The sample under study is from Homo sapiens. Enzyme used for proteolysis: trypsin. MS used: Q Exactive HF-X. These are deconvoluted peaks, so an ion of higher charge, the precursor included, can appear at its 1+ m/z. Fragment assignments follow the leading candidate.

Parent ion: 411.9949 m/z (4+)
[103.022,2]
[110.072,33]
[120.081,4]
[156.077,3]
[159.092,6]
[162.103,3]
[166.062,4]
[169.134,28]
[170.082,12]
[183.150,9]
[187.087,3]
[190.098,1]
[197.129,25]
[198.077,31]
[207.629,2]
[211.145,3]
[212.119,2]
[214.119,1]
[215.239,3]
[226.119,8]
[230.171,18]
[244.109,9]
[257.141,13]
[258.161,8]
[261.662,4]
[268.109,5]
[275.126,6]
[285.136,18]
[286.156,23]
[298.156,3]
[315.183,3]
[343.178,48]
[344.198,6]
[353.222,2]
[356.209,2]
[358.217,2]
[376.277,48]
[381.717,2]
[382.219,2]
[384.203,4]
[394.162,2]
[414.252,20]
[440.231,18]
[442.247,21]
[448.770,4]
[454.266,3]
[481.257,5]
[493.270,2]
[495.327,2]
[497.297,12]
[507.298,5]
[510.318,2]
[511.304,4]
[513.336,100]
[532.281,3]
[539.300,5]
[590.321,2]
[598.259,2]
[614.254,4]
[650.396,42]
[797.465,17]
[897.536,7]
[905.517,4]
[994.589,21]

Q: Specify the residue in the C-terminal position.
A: Lysine, symbol K.

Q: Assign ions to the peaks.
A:
y1 +K(tmt): 376.277
y2 +H: 513.336
y3 +H: 650.396
y4 +F: 797.465
y5 2+ +V: 448.770
y6 2+ +P: 497.297
b2 +VW: 286.156
b3 +G: 343.178
b4 +V: 442.247
b5 +P: 539.300
y2-H2O: 495.327
a2: 258.161
a3: 315.183
a4: 414.252
a5: 511.304
internal-VP-CO: 169.134
internal-PI-CO: 183.150
internal-VP: 197.129
internal-PI: 211.145
internal-WG: 244.109
internal-FH-CO: 257.141
internal-HH: 275.126
internal-FH: 285.136
internal-PVF: 344.198
internal-VFH: 384.203
internal-WGVP: 440.231
internal-PVFH: 481.257
imm. H: 110.072
imm. F: 120.081
imm. W: 159.092
tag ion: 230.171

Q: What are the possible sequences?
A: VWGVPIPVFHHK(tmt)
Confidence: 0.99

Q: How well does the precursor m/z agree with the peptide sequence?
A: Theoretical m/z 411.9949; mass error +0.1 ppm.

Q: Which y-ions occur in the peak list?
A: y1, y2, y3, y4, y5 and y6.